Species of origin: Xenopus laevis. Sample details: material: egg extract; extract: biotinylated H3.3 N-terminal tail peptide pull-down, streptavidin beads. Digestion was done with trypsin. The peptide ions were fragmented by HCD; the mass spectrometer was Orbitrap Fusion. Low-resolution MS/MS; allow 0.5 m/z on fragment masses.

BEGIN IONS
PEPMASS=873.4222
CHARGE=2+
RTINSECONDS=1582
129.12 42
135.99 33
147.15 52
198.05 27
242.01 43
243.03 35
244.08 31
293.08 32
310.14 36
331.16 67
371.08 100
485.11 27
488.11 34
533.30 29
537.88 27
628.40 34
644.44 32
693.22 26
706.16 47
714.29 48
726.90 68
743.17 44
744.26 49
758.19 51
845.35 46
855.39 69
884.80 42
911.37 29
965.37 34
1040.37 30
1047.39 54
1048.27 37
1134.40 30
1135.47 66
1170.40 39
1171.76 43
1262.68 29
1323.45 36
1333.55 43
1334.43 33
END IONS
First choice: IEQLQSHENEDIYK, 99%
PTMs: none; Precursor error: +1.7 ppm; Explained intensity: 26%; Neutral mass: 1744.830 Da
Annotation: y1 at 147.15, y2 at 310.14, y8 at 1047.39, y9 at 1134.40, y10 at 1262.68, b3 at 371.08, b8 at 965.37, b11 at 1323.45, immonium Y at 135.99, y8+i at 1048.27